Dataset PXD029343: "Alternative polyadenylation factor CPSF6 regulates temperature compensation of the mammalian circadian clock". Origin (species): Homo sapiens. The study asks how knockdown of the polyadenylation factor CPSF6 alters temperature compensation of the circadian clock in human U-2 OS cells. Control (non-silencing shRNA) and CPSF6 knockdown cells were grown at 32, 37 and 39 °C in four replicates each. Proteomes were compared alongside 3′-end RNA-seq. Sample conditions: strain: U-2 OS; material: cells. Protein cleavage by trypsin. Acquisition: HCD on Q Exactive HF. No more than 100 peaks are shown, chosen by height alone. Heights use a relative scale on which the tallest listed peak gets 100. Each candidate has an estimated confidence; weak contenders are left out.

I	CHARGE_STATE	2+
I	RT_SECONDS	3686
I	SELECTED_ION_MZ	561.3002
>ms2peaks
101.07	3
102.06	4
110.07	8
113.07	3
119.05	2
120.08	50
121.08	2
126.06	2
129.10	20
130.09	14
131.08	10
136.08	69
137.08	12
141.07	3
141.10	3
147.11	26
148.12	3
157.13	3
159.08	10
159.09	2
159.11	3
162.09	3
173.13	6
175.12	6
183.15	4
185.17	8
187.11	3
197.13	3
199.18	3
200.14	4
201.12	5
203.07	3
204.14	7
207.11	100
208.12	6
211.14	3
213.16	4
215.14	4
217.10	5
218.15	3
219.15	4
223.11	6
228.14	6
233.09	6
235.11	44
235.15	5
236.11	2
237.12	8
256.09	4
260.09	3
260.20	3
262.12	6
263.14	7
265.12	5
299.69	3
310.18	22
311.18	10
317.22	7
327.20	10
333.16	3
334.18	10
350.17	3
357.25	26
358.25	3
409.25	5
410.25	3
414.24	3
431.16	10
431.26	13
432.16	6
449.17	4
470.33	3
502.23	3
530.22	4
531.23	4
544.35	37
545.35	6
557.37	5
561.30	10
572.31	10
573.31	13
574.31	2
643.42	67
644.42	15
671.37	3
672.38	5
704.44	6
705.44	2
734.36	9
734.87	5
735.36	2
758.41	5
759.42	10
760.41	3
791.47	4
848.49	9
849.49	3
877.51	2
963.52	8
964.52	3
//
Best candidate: ASDGSFSLPLK (confidence 99%)
Modifications: none; Chemical formula: C50H80N12O17; Error: +8.4 ppm; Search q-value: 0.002; Precursor neutral mass: 1120.586 Da; Residues the ladder does not order: A1-S2
Peaks accounted for:
immonium F: 120.08
immonium F+i: 121.08
y1-H2O: 129.10
y1-NH3: 130.09
a2: 131.08
b2-H2O: 141.07
y1: 147.11
y1+i: 148.12
b2: 159.08
b3-H2O: 256.09
internal SDG: 260.09
y2: 260.20
y3: 357.25
y3+i: 358.25
y4: 470.33
y5: 557.37
y6: 704.44
y6+i: 705.44
y7: 791.47
y8: 848.49
y9: 963.52
y9+i: 964.52